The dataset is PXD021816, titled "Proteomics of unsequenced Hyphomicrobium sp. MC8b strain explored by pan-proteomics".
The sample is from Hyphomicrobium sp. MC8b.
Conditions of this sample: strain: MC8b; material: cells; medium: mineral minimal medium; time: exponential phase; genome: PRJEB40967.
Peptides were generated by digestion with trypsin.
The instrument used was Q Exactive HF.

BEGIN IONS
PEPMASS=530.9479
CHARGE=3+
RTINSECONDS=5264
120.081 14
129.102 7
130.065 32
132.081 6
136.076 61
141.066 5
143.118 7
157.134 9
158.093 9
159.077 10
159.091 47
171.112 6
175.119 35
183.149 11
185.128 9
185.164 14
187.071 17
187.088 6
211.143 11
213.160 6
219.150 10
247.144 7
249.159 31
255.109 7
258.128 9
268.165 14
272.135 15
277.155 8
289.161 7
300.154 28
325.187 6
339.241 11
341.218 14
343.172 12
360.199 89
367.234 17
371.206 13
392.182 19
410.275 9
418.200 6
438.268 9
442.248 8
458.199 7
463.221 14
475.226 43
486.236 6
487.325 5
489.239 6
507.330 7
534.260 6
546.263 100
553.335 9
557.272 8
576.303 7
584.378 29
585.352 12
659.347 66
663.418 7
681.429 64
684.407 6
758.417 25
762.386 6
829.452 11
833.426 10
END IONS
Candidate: no peptide assigned
Observed mass: 1589.822 Da